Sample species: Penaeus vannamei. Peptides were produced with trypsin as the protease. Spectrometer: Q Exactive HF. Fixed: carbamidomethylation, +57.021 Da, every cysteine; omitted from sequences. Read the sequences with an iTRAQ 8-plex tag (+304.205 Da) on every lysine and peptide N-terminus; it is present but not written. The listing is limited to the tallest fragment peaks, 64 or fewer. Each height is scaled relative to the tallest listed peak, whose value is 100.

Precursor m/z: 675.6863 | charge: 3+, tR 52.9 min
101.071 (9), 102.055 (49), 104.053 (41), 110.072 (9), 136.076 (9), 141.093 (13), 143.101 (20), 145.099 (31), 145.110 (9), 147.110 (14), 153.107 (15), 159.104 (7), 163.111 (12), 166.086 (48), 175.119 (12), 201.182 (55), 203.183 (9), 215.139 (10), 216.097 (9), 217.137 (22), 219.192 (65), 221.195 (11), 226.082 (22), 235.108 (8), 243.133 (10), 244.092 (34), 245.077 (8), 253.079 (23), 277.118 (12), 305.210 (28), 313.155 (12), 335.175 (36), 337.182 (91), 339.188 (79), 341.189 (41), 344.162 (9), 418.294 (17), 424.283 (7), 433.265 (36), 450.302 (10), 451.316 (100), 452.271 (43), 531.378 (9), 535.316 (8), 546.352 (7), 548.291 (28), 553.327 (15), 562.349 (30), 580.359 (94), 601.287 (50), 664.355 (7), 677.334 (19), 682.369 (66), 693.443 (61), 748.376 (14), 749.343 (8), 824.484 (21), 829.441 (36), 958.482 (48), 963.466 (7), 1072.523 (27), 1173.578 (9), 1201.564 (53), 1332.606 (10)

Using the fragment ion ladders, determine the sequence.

The precursor m/z of 675.6863 at charge 3+ translates to a neutral mass of 2024.037 Da.

Start at 19.018 (water plus a proton) and follow the y series from the C-terminus:
y1 451.316: +432.298 = K(+304.21)
y2 580.359: +129.043 = E
y3 693.443: +113.084 = L/I
y4 824.484: +131.041 = M
Final y -> MH+: 1200.56 = an unassigned stretch

The b series goes from the N-terminus, and its starting value is a proton (1.007):
b2 553.327: +552.320 = a gap that fits F + T, after taking off the terminal +304.21 (order open)
b3 682.369: +129.042 = E
b4 829.441: +147.072 = F
b5 958.482: +129.041 = E
b6 1072.523: +114.041 = N
b7 1201.564: +129.041 = E
b8 1332.606: +131.042 = M
From: last b ion; to: whole peptide (MH+ - H2O); difference: 674.43 = an unassigned stretch

From these steps alone: <gap 552.320>EFENEMLEK. I and L are not distinguished.

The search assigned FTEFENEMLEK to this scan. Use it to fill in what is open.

(itraq8)-FT accounts for the 552.320 gap (calc. 552.321).
Calculated mass 2024.039 Da; observed 2024.037 Da.

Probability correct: 99%
Assigned peaks: 451.316: y1, 580.359: y2, 693.443: y3, 824.484: y4, 553.327: b2, 682.369: b3, 829.441: b4, 958.482: b5, 1072.523: b6, 1201.564: b7, 1332.606: b8, 562.349: y2-H2O, 535.316: b2-H2O, 664.355: b3-H2O, 424.283: a1, 1173.578: a7, 102.055: E immonium, 104.053: M immonium, 305.210: whole tag